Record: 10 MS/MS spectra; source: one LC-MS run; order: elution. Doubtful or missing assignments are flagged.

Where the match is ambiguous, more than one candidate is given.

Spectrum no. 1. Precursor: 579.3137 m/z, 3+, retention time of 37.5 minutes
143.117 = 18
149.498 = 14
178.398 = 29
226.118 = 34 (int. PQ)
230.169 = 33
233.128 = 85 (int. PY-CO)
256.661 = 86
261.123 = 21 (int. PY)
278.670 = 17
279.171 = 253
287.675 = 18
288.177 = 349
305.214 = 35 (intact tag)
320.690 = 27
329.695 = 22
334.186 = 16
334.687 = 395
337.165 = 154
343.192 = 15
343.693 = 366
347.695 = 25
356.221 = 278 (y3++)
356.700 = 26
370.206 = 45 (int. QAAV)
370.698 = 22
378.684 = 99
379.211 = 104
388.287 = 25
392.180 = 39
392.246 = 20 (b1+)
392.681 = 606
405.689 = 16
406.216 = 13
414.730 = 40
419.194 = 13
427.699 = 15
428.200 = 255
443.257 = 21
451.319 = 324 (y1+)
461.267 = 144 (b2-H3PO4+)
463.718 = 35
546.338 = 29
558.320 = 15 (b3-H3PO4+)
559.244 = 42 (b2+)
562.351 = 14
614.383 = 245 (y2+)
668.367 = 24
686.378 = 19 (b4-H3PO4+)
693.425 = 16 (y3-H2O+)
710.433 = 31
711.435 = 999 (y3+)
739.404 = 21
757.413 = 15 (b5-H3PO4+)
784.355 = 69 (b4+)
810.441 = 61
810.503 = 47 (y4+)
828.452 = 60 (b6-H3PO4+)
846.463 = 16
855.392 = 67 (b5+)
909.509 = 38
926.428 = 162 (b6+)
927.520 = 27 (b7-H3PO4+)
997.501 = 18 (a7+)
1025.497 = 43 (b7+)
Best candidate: [+304.2071]-SS[+79.9663]PQAAVPYK[+304.2071]
How sure: almost certain, 98%
Formula: C63[13C]14H125N14[15N]4O24P | Organism: Homo sapiens | Residues whose order the peaks leave open: P3-Q4

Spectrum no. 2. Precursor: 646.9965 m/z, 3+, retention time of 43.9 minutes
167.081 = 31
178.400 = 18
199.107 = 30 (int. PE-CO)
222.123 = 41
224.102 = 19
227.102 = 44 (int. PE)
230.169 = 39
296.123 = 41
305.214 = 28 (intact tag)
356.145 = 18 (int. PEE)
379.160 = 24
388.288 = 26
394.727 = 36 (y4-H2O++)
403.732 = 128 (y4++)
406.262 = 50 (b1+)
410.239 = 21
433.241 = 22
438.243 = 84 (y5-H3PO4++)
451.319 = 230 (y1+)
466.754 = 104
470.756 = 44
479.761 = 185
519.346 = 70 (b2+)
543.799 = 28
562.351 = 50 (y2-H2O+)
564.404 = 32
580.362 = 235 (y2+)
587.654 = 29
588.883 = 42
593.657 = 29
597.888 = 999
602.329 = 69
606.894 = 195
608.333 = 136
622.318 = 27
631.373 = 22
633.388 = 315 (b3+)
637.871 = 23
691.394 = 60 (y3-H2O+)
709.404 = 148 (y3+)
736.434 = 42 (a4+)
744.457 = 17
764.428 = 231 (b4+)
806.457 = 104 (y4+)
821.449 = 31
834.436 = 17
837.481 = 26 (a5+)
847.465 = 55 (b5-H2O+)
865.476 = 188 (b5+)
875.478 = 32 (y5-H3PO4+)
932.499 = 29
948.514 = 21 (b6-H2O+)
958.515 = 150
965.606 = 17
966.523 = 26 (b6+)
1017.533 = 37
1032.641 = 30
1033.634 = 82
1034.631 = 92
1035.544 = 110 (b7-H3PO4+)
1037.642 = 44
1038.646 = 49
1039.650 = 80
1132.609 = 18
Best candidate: [+304.2071]-TLNMTTS[+79.9663]PEEK[+304.2071]
How sure: almost certain, 99%
Formula: C67[13C]14H138N15[15N]4O30PS | Organism: Homo sapiens | Residues whose order the peaks leave open: none

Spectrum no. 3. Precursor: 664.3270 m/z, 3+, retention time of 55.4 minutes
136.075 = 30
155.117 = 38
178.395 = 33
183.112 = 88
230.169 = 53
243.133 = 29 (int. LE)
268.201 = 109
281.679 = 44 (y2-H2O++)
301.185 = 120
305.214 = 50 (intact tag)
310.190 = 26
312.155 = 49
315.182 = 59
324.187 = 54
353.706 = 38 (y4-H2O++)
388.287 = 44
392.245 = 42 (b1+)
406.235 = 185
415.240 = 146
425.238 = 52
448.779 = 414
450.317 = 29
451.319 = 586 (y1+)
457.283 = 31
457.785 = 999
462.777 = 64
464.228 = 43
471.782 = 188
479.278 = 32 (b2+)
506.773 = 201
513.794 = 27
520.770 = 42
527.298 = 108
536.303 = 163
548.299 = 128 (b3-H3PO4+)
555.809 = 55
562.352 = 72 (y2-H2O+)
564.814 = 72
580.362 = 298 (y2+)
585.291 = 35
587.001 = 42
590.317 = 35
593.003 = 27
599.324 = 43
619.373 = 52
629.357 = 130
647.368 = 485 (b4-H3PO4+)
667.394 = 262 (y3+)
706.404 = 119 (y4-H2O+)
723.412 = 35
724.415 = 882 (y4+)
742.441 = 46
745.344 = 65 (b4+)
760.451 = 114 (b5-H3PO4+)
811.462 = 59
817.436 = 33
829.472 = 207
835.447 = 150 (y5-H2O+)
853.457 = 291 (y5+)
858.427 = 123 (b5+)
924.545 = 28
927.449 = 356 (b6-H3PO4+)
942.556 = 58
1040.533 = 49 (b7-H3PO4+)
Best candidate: [+304.2071]-SSS[+79.9663]VLS[+79.9663]LEGSEK[+304.2071]
How sure: highly likely, 95%
Formula: C66[13C]14H139N15[15N]4O34P2 | Organism: Homo sapiens | Residues whose order the peaks leave open: S3-V4, S6-L7

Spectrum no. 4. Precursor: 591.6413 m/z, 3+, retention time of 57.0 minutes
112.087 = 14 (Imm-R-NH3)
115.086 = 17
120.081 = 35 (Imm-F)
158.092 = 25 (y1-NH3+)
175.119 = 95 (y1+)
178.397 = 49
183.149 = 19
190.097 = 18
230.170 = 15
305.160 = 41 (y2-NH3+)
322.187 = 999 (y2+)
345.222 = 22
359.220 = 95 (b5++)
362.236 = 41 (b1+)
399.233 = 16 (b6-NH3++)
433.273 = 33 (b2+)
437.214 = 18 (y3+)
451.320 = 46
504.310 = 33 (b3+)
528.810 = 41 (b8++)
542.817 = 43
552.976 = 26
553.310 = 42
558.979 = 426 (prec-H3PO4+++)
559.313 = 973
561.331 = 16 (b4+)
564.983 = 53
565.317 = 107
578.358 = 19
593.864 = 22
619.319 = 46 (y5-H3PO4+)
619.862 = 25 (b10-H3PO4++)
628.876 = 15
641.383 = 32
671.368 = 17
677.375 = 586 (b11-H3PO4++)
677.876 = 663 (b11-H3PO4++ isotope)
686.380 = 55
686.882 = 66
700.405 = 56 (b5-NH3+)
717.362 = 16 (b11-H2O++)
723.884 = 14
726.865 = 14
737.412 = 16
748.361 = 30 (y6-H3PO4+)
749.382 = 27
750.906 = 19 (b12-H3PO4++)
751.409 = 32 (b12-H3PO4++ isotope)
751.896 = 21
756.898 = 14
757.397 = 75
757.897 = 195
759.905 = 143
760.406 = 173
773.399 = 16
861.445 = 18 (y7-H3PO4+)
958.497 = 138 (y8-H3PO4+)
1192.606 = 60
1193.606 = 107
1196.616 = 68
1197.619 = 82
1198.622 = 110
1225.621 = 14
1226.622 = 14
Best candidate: [+304.2071]-GAAGRPLELS[+79.9663]DFR
How sure: almost certain, 99%
Formula: C68[13C]7H123N20[15N]2O25P | Organism: Homo sapiens | Residues whose order the peaks leave open: P6-E8, L9-S10

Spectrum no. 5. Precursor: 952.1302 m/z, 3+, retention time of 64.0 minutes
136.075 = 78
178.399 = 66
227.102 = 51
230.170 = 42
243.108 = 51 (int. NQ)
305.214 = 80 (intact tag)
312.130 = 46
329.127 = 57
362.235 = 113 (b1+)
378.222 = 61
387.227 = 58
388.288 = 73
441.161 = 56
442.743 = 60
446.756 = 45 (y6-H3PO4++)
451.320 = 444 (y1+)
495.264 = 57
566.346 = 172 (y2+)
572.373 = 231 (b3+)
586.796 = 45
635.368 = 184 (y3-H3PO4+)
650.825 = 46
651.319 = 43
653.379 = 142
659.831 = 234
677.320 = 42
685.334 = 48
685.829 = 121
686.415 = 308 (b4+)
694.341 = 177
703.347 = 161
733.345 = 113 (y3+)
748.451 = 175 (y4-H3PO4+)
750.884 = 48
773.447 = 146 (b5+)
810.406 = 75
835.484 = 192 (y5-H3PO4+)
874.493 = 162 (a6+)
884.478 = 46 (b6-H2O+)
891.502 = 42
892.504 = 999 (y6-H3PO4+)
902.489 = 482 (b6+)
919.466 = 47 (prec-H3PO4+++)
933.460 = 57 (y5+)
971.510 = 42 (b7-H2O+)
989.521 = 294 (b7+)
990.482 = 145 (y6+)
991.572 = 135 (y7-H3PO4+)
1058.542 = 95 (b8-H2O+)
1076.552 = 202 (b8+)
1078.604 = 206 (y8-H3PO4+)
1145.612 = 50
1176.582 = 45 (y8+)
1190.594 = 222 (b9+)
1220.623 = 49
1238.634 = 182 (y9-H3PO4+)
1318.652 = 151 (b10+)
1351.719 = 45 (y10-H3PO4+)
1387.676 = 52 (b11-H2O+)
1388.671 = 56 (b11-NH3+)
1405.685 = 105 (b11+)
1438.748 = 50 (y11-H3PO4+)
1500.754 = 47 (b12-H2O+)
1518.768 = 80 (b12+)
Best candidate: [+304.2071]-GPLNSESSNQSLC[+57.0215]SVGSLS[+79.9663]DK[+304.2071]
How sure: highly likely, 95%
Formula: C102[13C]14H195N28[15N]4O46PS | Organism: Homo sapiens | Residues whose order the peaks leave open: P2-L3, S14-V15, S17-L18

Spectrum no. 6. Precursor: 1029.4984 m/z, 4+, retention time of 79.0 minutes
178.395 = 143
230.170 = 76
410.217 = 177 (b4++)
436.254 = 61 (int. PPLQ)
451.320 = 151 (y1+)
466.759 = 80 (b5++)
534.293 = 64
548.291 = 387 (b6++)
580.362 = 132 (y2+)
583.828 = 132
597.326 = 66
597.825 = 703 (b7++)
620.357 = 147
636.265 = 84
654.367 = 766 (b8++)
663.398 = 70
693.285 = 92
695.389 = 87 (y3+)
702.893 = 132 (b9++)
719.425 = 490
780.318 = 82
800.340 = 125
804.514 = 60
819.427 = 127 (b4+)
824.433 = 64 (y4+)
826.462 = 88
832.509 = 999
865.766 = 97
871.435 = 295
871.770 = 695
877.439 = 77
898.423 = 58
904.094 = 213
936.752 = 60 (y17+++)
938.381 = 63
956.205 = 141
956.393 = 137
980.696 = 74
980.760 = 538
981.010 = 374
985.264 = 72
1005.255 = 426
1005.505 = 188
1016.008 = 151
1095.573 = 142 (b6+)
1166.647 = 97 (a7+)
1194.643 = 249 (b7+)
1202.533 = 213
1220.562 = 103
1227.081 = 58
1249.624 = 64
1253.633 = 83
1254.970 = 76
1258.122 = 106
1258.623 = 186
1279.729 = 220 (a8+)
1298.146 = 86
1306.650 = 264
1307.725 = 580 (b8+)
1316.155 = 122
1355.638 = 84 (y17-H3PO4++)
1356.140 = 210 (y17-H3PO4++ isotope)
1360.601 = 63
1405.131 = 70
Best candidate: [+304.2071]-RENDLYVLPPLQEEEK[+304.2071]HS[+79.9663]S[+79.9663]EEEDEK[+304.2071]
How sure: highly likely, 90%
Formula: C153[13C]21H277N37[15N]6O66P2 | Organism: Homo sapiens | Residues whose order the peaks leave open: R1-D4, P10-E21

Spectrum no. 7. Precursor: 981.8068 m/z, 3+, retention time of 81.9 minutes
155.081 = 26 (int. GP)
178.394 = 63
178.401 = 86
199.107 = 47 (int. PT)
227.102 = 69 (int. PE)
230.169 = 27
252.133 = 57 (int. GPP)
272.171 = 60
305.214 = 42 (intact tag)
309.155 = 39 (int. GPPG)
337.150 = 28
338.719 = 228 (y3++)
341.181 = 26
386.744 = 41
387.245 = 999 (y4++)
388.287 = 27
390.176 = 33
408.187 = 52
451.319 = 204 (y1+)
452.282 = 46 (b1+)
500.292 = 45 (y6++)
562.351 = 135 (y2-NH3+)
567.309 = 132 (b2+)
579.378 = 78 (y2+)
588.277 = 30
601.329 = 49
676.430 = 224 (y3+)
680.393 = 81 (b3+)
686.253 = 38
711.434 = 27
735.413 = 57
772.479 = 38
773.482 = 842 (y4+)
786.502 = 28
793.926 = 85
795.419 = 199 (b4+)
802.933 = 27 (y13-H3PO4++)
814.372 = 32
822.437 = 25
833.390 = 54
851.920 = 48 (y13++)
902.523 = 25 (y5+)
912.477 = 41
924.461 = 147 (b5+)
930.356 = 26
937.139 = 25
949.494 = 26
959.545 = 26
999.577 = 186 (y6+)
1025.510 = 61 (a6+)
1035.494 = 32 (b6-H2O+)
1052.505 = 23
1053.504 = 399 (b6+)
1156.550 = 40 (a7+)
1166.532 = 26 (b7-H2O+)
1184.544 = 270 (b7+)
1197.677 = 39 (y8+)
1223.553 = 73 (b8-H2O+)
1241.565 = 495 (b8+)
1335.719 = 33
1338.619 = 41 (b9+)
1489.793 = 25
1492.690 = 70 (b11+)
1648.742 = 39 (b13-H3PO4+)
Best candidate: [+304.2071]-FDLDEEMGPPGSS[+79.9663]PTPEPPQK[+304.2071]
How sure: more likely than not, 80%
Could also be: [+304.2071]-FDLDEEMGPPGS[+79.9663]SPTPEPPQK[+304.2071] (less likely, 15%)
Organism: Homo sapiens

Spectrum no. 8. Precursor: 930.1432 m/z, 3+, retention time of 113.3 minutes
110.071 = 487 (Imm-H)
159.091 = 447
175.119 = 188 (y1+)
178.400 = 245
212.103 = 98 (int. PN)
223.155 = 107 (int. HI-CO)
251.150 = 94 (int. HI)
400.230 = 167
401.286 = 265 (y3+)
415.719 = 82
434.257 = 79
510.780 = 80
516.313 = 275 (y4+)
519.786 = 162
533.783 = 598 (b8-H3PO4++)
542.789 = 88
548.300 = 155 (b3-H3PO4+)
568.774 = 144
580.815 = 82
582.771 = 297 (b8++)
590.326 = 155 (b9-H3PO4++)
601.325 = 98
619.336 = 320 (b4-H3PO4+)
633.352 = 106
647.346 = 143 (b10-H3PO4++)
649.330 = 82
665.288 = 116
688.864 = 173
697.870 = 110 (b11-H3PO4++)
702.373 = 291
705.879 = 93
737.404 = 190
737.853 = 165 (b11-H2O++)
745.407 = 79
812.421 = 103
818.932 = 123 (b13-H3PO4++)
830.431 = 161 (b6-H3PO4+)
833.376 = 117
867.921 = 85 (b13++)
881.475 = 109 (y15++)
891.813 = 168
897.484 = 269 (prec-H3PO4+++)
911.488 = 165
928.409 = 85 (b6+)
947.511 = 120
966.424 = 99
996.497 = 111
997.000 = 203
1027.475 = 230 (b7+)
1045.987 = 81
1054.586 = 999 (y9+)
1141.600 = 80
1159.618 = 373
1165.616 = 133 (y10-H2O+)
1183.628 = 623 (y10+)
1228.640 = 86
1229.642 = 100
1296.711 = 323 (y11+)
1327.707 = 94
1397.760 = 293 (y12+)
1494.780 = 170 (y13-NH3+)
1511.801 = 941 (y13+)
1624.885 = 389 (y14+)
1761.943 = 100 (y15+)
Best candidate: [+304.2071]-S[+79.9663]SSAPNVHINTIEPVNIDDLIR
How sure: about even, 50%
Could also be: [+304.2071]-SSS[+79.9663]APNVHINTIEPVNIDDLIR (less likely, 30%); [+304.2071]-SS[+79.9663]SAPNVHINTIEPVNIDDLIR (less likely, 20%)
Organism: Homo sapiens

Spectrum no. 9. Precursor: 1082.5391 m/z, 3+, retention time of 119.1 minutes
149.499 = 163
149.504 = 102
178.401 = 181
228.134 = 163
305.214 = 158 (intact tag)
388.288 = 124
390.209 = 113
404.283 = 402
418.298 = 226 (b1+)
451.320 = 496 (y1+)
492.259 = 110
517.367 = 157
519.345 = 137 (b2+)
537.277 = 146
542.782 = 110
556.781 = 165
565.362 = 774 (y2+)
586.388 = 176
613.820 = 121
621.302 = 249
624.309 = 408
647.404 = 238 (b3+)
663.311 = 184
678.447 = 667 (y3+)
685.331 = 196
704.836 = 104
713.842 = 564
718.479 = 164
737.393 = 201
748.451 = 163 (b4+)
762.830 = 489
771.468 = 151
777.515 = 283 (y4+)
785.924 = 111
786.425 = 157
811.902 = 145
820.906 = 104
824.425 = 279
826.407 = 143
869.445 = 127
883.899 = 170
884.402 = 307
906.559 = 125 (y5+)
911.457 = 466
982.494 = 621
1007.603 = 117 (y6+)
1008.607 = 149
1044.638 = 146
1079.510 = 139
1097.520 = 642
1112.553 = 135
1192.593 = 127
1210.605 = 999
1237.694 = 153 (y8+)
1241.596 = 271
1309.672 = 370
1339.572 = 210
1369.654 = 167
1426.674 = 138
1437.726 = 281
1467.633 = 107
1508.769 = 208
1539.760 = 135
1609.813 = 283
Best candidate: [+304.2071]-LTQTS[+79.9663]S[+79.9663]TEQLNVLETETEVLNK[+304.2071]
How sure: about even, 50%
Could also be: [+304.2071]-LTQTS[+79.9663]ST[+79.9663]EQLNVLETETEVLNK[+304.2071] (less likely, 30%); [+304.2071]-LTQTSS[+79.9663]T[+79.9663]EQLNVLETETEVLNK[+304.2071] (less likely, 15%)
Organism: Homo sapiens

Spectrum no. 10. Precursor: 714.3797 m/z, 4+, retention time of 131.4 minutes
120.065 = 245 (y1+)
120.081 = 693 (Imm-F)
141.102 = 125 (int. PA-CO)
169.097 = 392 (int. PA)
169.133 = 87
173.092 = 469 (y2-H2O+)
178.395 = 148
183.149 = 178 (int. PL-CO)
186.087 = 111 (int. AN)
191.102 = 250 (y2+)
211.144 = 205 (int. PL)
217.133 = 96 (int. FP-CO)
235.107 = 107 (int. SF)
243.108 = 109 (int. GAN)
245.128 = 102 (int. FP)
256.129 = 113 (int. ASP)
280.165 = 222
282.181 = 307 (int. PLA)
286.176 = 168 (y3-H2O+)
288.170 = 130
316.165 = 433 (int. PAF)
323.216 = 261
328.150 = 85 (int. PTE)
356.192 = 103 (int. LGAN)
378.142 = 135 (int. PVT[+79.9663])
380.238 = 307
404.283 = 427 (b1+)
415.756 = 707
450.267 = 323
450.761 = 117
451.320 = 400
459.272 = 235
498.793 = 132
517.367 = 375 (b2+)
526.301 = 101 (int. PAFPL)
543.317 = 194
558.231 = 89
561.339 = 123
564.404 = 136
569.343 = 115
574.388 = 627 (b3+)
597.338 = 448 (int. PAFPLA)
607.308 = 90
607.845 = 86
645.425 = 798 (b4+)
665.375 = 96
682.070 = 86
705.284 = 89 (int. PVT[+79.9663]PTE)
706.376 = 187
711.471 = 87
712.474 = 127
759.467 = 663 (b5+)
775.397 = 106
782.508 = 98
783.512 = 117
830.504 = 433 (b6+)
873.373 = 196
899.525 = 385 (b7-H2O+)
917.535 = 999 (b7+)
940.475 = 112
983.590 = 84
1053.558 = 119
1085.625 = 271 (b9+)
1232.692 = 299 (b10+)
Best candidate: [+304.2071]-VLGANASPAFPLAPVT[+79.9663]PTEVSFLAT
How sure: about even, 40%
Could also be: [+304.2071]-VLGANASPAFPLAPVTPTEVS[+79.9663]FLAT (less likely, 35%); [+304.2071]-VLGANASPAFPLAPVTPT[+79.9663]EVSFLAT (less likely, 15%)
Organism: Homo sapiens

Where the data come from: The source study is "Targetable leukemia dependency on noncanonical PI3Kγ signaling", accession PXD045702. The origin of the sample is Homo sapiens. Urea lysis, reduction/alkylation, LysC/trypsin digestion, TMTpro-18plex labelling, Fe-NTA phosphopeptide enrichment (mini-phos), StageTip desalting; nanoLC on Accucore C18 column, Orbitrap Fusion Lumos with FAIMSpro, high-resolution MS2. Conditions of this sample: extract: phosphopeptide enrichment (Fe-NTA). Digestion enzyme: trypsin. Data were collected with HCD fragmentation on Orbitrap Fusion Lumos.